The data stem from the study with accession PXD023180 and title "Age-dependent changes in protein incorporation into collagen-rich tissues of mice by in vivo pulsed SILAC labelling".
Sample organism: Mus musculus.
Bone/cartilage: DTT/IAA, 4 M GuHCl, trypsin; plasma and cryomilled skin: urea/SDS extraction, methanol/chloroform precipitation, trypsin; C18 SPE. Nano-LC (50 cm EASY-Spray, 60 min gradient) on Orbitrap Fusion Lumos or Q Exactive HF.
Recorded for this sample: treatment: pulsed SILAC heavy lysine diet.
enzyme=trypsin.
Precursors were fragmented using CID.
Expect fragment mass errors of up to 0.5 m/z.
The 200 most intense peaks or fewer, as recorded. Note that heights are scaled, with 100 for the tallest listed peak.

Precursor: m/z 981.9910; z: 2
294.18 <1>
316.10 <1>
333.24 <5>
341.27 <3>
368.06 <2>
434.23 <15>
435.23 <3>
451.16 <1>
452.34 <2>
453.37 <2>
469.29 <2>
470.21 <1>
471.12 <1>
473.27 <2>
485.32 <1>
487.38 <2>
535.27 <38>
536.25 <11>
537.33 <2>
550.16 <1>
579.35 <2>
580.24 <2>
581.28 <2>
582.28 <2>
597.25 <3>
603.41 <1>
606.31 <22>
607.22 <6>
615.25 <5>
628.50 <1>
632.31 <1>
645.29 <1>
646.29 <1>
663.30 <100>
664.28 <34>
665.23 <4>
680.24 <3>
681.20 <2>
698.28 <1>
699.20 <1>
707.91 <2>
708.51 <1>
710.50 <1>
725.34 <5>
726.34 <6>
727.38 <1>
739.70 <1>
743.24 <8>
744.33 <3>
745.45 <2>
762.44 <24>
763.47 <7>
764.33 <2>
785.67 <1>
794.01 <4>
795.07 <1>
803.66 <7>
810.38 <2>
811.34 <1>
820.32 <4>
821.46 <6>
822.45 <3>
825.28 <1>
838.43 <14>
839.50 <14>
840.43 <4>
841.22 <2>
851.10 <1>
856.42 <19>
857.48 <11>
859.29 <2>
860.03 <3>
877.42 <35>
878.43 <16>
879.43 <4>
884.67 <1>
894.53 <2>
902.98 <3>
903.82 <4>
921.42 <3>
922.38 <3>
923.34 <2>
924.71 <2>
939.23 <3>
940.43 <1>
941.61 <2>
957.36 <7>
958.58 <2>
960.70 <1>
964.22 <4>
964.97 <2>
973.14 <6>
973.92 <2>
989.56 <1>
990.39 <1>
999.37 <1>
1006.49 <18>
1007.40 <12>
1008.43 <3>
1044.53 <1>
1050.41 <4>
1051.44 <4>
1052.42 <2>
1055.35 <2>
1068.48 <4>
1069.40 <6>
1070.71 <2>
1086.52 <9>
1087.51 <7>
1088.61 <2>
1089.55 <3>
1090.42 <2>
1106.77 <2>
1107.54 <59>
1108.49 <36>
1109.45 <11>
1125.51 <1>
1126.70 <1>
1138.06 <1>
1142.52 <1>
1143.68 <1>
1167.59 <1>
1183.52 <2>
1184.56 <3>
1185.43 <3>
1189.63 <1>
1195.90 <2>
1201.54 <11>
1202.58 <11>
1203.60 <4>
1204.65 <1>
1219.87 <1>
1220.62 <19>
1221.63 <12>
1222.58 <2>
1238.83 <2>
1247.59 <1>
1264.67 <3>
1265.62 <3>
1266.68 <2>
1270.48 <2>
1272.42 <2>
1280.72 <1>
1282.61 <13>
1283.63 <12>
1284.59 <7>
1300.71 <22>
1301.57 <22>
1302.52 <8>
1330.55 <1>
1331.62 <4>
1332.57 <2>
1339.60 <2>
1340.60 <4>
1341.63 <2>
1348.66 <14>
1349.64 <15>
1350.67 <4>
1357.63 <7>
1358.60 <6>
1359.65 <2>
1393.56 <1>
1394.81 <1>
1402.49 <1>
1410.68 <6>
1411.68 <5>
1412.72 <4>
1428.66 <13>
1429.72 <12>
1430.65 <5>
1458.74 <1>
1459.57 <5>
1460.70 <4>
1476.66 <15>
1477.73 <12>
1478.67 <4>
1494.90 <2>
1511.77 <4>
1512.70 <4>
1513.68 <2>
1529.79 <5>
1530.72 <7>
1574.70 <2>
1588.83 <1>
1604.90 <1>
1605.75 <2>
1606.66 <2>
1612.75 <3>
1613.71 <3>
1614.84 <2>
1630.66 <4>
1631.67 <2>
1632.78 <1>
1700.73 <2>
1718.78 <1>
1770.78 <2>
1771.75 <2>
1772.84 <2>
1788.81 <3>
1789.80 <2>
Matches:
1. SASLQQQITEDVGATTSAR (0.99)
PTMs: none; Chemical formula: C79H135N25O33; Monoisotopic mass: 1961.9654 Da; Precursor mass error: +1.0 ppm; Matched intensity: 69%; Backbone bonds with an ion: 14 of 18; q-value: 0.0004; Source protein: Keratin, type I cytoskeletal 25 (Krt25, Q8VCW2); Position in protein: 274-292; Observed mass: 1961.967 Da; Order taken from the database: S1-A2, S3-Q5, S17-A18
Peak identities:
333.24	y3
341.27	b4-18
434.23	y4
435.23	y4 isotope
469.29	b5-18
487.38	b5
535.27	y5
536.25	y5 isotope
597.25	b6-18
606.31	y6
607.22	y6 isotope
615.25	b6
663.30	y7
664.28	y7 isotope
725.34	b7-18
726.34	b7-17
727.38	b7-17 isotope
743.24	b7
762.44	y8
763.47	y8 isotope
838.43	b8-18
839.50	b8-17
840.43	b8-17 isotope
856.42	b8
857.48	b8 isotope
877.42	y9
878.43	y9 isotope
902.98	y17(2+)
1006.49	y10
1007.40	y10 isotope
1068.48	b10-18
1086.52	b10
1087.51	b10 isotope
1089.55	y11-18
1107.54	y11
1108.49	y11 isotope
1184.56	b11-17
1185.43	b11-17 isotope
1201.54	b11
1220.62	y12
1221.63	y12 isotope
1282.61	b12-18
1300.71	b12
1301.57	b12 isotope
1331.62	y13-17
1332.57	y13-17 isotope
1339.60	b13-18
1340.60	b13-17
1341.63	b13-17 isotope
1348.66	y13
1357.63	b13
1358.60	b13 isotope
1410.68	b14-18
1428.66	b14
1429.72	b14 isotope
1476.66	y14
1477.73	y14 isotope
1511.77	b15-18
1512.70	b15-17
1513.68	b15-17 isotope
1529.79	b15
1612.75	b16-18
1788.81	b18
1789.80	b18 isotope